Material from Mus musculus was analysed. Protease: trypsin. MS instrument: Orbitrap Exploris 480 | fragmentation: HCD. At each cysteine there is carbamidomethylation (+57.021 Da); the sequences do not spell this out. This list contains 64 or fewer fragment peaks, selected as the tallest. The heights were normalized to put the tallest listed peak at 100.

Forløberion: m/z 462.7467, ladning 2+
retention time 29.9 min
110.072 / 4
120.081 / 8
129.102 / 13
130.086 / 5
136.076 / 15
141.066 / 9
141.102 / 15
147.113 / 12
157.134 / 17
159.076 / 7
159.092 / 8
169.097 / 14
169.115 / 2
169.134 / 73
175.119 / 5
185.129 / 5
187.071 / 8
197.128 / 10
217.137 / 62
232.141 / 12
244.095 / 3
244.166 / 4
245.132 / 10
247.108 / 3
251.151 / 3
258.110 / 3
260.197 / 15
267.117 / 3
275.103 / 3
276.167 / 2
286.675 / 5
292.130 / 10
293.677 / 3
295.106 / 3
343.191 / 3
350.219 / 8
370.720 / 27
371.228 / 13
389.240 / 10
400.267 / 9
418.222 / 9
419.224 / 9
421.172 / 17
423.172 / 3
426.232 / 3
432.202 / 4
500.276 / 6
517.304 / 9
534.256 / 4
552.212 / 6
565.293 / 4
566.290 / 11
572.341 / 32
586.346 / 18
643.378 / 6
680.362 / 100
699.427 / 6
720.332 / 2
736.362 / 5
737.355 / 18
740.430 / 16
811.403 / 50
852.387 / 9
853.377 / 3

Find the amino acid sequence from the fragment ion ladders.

The neutral mass of the precursor (m/z 462.7467, 2+) is 923.479 Da.

y ions: C-terminus first, starting mass water plus a proton (19.018):
y1 147.113: +128.095 = K
y2 260.197: +113.084 = L/I
y3 389.240: +129.043 = E
y4 517.304: +128.064 = Q
y5 680.362: +163.058 = Y
y6 811.403: +131.041 = M
Between the last y ion and the whole peptide (MH+): 113.08 = L/I

The matched peptide is LMYQELK, calculated mass 923.479 Da. The masses do not tell L from I, so that choice is not read from the ladders.

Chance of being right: 99%
Peak labels:
y(1)-H2O 129.10
y(1)-NH3 130.09
immonium Y 136.08
y(1) 147.11
a(2) 217.14
b(2) 245.13
y(2) 260.20
y(3)-H2O 371.23
y(3) 389.24
YQE internal 421.17
MYQ internal 423.17
y(4)-NH3 500.28
y(4) 517.30
YQEL internal 534.26
MYQE internal 552.21
y(5) 680.36
y(6) 811.40